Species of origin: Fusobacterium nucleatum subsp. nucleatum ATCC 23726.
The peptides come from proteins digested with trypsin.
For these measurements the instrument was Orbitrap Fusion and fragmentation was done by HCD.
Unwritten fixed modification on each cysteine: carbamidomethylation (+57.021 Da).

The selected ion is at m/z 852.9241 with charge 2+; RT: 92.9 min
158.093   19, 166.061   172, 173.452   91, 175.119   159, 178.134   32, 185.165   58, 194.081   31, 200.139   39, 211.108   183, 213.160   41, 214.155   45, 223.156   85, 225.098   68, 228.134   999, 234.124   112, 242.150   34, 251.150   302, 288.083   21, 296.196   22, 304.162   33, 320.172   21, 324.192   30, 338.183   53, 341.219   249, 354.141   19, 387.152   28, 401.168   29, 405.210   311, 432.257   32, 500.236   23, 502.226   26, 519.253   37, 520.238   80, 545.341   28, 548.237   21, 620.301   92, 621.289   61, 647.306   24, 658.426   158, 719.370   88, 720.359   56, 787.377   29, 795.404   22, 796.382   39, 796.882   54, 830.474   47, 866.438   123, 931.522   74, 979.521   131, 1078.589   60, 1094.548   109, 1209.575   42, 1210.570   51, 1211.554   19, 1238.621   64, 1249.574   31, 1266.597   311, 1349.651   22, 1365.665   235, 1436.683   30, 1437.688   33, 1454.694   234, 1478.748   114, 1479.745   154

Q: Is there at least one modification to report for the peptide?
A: No, none to report.

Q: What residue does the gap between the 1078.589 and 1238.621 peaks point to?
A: Taking the difference yields 160.032, in agreement with cysteine (C) with carbamidomethylation, residue mass 160.031.

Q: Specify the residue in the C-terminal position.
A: Arginine, symbol R.

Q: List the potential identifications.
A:
1. IHSECFTGDILGSLR	firm

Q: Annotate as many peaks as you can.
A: y1-NH3 = 158.093, y1 = 175.119, a2 = 223.156, b2 = 251.150, b3-H2O = 320.172, b3 = 338.183, internal HSE = 354.141, y4 = 432.257, y5 = 545.341, y6 = 658.426, y14-H2O 2+ = 787.377, y14 2+ = 796.382, y14 2+ iso1 = 796.882, y8 = 830.474, y9 = 931.522, y10 = 1078.589, y11 = 1238.621, y12-H2O = 1349.651, y13-H2O = 1436.683, y13-H2O iso1 = 1437.688, y13 = 1454.694

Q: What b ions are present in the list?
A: b2 and b3.

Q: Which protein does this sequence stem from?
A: Riboflavin biosynthesis protein RibBA (ribA, D5RAX5), residues 252 to 266.